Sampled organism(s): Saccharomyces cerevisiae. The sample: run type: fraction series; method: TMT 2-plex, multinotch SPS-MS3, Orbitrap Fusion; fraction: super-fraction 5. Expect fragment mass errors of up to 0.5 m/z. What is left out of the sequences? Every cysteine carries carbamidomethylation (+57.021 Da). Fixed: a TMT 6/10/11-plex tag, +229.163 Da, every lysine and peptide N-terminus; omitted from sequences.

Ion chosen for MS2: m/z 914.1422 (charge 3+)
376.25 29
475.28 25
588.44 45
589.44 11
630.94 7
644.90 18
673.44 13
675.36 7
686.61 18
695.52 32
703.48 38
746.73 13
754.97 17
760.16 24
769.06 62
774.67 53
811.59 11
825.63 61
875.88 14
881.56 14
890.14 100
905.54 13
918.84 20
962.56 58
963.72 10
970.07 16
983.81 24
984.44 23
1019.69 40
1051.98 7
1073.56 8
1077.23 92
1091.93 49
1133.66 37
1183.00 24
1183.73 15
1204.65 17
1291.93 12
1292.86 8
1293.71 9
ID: RCESLNGNQTFIEGMADLVK
Confidence: 99%
PTMs: only the fixed ones; Elemental formula: C111[13C]8H196N30[15N]2O37S2; Calculated monoisotopic mass: 2739.4090 Da; Explained intensity: 75%; Cleavages seen: 12 of 19; Protein: Ferrochelatase, mitochondrial (HEM15, P16622); Residues: 335-354; Taxon: Saccharomyces cerevisiae
Marked peaks: 376.25 y1+, 475.28 y2+, 588.44 y3+, 589.44 y3+ isotope, 644.90 b9++, 675.36 b3+, 695.52 b10++, 703.48 y4+, 769.06 b11++, 774.67 y5+, 825.63 b12++, 890.14 b13++, 905.54 y6+, 918.84 b14++, 962.56 y7+, 963.72 y7+ isotope, 983.81 b15++, 1019.69 b16++, 1073.56 y8-H2O+, 1077.23 b17++, 1133.66 b18++, 1183.00 b19++, 1204.65 y9+